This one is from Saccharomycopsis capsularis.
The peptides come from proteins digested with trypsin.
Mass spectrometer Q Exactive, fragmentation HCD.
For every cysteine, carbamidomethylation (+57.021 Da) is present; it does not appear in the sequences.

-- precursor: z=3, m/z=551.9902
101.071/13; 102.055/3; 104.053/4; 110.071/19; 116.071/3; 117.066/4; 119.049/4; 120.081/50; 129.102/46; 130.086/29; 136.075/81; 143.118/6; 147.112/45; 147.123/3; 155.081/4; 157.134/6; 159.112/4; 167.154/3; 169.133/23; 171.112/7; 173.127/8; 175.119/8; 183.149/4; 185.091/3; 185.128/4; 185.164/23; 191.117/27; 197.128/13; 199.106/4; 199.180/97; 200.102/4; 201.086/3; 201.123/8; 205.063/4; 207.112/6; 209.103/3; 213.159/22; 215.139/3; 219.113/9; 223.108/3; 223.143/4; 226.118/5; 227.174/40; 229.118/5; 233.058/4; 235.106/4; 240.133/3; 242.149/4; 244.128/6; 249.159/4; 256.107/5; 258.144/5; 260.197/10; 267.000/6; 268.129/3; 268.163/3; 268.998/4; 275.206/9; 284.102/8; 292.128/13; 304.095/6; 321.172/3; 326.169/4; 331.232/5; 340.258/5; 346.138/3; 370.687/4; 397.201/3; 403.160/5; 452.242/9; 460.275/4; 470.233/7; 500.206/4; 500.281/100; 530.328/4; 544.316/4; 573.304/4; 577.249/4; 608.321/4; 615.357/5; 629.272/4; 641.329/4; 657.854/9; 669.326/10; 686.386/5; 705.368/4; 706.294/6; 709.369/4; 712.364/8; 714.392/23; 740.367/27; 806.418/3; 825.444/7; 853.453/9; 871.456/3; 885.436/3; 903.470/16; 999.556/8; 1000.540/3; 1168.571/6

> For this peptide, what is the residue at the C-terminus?
Lysine (K).

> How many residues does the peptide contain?
A total of 15 residues.

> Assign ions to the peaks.
y1 = 147.112; y2 = 260.197; y3 = 331.232; y5 = 530.328; y9 = 999.556; y9^2 = 500.281; y11^2 = 608.321; y12^2 = 657.854; y13^2 = 714.392; b2 = 227.174; b3 = 340.258; y1-18 = 129.102; y1-17 = 130.086; a2 = 199.180; internal TDPR = 470.233; internal PRTDAQ = 669.326; imm. Q = 101.071

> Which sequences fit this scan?
LIIVTDPRTDAQAIK 0.99

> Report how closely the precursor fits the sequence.
A theoretical m/z of 551.9893 puts the error at +1.6 ppm.

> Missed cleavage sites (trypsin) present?
1; cleavage was missed after R8.

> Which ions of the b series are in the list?
b2 and b3.